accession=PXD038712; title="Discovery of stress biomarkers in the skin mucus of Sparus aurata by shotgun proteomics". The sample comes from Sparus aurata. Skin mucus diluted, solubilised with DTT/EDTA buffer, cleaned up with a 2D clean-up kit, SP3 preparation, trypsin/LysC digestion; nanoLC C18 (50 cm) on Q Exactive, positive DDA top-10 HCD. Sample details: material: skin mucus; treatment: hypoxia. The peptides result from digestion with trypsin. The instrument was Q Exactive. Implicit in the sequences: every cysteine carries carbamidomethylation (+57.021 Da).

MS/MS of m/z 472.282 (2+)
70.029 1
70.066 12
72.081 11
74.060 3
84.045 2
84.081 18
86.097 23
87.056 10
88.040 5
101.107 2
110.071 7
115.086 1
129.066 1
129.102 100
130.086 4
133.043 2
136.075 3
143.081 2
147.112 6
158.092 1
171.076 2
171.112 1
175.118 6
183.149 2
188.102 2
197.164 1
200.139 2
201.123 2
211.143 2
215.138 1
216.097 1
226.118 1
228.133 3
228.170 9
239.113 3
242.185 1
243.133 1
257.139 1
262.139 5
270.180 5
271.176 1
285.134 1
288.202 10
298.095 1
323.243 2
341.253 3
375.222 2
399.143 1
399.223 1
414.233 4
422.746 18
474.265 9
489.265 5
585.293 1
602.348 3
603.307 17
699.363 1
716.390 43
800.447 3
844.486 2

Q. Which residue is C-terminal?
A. The residue is arginine (R).

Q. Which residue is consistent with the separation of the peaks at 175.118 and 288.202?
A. The difference is 113.084, which corresponds to leucine or isoleucine (L/I), residue mass 113.084.

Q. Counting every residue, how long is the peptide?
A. Number of residues: 8.

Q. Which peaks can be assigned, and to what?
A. 716.390 -> y6; 86.097 -> immonium L/I; 422.746 -> y7++; 84.081 -> immonium K-NH3; 603.307 -> y5; 72.081 -> immonium V; 288.202 -> y2; 228.170 -> b2; 474.265 -> y4; 175.118 -> y1; 414.233 -> y7-NH3++; 341.253 -> b3; 844.486 -> y7; 84.045 -> immonium E-H2O; 323.243 -> b3-H2O; 211.143 -> b2-NH3; 101.107 -> immonium K; 215.138 -> internal LE-CO; 585.293 -> y5-H2O; 242.185 -> internal KL; 271.176 -> y2-NH3; 243.133 -> internal LE; 158.092 -> y1-NH3; 699.363 -> y6-NH3

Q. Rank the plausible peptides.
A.
1) VKLEGELR	99%
Probable co-eluting peptide: NTTHCPTINLDK, charge 3, m/z 471.90; its peaks: 147.112 -> y1; 216.097 -> b2; 262.139 -> y2; 375.222 -> y3; 489.265 -> y4; 602.348 -> y5; 800.447 -> y7